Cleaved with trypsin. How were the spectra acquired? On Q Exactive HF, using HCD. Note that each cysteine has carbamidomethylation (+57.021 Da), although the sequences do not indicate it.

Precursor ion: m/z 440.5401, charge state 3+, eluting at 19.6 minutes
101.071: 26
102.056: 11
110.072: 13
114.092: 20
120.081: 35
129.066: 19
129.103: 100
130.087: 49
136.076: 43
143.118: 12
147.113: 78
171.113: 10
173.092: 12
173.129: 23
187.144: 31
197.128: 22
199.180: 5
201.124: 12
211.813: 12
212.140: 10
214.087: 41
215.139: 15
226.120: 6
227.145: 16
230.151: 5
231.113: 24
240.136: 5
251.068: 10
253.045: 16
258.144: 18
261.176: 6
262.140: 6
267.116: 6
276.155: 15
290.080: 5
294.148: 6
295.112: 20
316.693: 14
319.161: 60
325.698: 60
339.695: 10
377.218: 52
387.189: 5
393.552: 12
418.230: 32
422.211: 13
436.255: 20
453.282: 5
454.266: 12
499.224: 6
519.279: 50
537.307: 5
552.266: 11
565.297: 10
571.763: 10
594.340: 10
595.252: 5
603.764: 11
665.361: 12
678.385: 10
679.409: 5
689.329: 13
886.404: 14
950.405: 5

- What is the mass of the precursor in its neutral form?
  The neutral mass is 1318.598 Da, from (m/z − 1.00728) × 3.

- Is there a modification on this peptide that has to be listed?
  Yes, specifically oxidation on M6.

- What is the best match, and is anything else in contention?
  IGAQNM(ox)HFEEK
P(correct): 0.99
Other contenders: nothing close

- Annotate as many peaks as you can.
  Q immonium 101.071
E immonium 102.056
H immonium 110.072
F immonium 120.081
y1-H2O 129.103
y1-NH3 130.087
a2 143.118
y1 147.113
b2 171.113
y2-H2O 258.144
y2 276.155
y3-H2O 387.189
y4 552.266
y10-CH4SO(2+) 571.763
y10-NH3(2+) 595.252
y10(2+) 603.764
y5 689.329
y7-CH4SO 886.404
y7 950.405

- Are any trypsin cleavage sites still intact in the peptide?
  No missed sites.

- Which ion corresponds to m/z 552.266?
  The signal at m/z 552.266 corresponds to y4, namely the last 4 residues (FEEK), charge 1+.